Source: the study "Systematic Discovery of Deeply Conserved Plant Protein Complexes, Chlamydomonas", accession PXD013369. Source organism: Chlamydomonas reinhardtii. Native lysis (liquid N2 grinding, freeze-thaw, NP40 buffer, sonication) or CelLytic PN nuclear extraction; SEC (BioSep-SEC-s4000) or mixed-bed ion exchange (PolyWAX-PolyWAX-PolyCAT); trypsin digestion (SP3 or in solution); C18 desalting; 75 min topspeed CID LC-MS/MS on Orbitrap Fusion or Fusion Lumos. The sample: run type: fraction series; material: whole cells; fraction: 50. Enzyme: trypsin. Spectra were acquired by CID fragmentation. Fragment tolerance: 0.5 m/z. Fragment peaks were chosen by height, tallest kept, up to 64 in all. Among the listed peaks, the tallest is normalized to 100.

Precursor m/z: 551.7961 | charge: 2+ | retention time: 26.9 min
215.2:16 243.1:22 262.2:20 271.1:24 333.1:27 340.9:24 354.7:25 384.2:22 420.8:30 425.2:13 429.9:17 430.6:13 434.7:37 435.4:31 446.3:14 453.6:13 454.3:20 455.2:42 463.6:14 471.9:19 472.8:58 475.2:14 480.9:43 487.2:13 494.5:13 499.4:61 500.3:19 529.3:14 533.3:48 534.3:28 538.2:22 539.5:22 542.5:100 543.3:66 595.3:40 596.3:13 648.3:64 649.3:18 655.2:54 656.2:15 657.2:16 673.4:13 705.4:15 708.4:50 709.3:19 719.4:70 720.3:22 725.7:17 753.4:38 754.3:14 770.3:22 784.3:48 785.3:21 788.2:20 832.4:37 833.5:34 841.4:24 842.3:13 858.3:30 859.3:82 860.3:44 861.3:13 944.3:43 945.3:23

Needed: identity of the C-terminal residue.
R (arginine).

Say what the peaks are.
mz,ion
262.2,y2 +SR
333.1,y3 +A
446.3,y4 +L
533.3,y5 +S
648.3,y6 +D
719.4,y7 +A
832.4,y8 +L
480.9,y9(2+) +Q
271.1,b3 +AAQ
384.2,b4 +L
455.2,b5 +A
657.2,b7 +DS
770.3,b8 +L
841.4,b9 +A
243.1,a3
542.5,precursor-H2O(2+)
649.3,y6+i
720.3,y7+i
842.3,b9+i

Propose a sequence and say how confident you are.
AAQLADSLASR
Reliability: 99%

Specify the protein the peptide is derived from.
PX domain-containing protein (CHLRE_11g467681v5, A0A2K3D7N4), residues 461 to 471.

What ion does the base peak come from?
The m/z 542.5 peak is precursor-H2O(2+), meaning the whole peptide after loss of water.